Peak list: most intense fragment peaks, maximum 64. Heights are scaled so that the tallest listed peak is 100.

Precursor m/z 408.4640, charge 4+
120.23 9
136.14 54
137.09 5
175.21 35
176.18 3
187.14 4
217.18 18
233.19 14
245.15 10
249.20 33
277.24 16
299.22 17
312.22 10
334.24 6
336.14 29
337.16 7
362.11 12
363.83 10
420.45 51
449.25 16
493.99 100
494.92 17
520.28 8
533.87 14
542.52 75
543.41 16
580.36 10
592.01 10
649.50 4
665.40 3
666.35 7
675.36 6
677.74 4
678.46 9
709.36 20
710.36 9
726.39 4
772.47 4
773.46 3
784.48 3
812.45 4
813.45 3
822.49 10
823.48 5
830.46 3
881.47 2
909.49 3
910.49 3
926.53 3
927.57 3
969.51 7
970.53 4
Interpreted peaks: y1 at 175.21 | y2 at 312.22 | y4++ at 299.22 | y5 at 726.39 | y5++ at 363.83 | y6++ at 420.45 | y7++ at 493.99 | y8++ at 542.52 | y8+++ at 362.11 | y9++ at 592.01 | y10++ at 649.50 | b2 at 277.24 | b3 at 334.24 | b4 at 449.25 | y4-NH3 at 580.36 | y5-NH3 at 709.36 | y6-NH3 at 822.49 | y7-NH3 at 969.51 | a2 at 249.20 | a5 at 520.28 | Imm-F at 120.23 | Imm-Y at 136.14 | y5-NH3 isotope at 710.36 | y6-NH3 isotope at 823.48 | y7-NH3 isotope at 970.53
Sequence: LYGDVPFIEERHR
Probability correct: 99%
PTMs: none; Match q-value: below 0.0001; From protein: CTP synthase 2 (CTPS2, Q9NRF8); Observed mass: 1629.827 Da

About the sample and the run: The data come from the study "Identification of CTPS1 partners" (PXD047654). The material is from Homo sapiens. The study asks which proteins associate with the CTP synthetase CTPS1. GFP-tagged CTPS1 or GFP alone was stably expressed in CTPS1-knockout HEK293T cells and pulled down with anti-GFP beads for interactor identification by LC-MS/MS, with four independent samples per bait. Recorded for this sample: strain: HEK293T; material: cells; extract: GFP-Trap immunoprecipitate, on-bead tryptic digest. Enzymatic digestion was performed using trypsin. Instrument: Orbitrap Fusion; fragmentation: HCD. Fragment masses are of low resolution, good to about 0.5 m/z.